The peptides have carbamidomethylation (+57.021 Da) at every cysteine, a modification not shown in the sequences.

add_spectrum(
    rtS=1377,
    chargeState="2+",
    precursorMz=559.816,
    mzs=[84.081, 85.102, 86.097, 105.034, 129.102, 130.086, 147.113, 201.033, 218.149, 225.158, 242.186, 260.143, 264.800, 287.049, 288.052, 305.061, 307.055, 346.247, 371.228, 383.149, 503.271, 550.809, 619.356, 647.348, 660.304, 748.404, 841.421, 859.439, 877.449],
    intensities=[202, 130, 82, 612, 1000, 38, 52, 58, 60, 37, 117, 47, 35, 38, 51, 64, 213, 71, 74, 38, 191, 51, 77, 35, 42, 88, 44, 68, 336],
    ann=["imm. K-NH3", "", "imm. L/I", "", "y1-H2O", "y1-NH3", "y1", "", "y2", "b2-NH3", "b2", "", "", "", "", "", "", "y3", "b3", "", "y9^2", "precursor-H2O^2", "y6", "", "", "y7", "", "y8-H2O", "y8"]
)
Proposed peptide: LKEEAAMKAK
Posterior probability: 99%
Modified residues: none | Intensity explained: 64% | Backbone bonds with an ion: 7 of 9 | Protein: Protein FAM162A (FAM162A, Q96A26) | Protein positions: 143-152 | Species: Homo sapiens

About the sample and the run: Species listed for the study: Homo sapiens and Mus musculus. Proteolysis: trypsin. Measured on Q Exactive.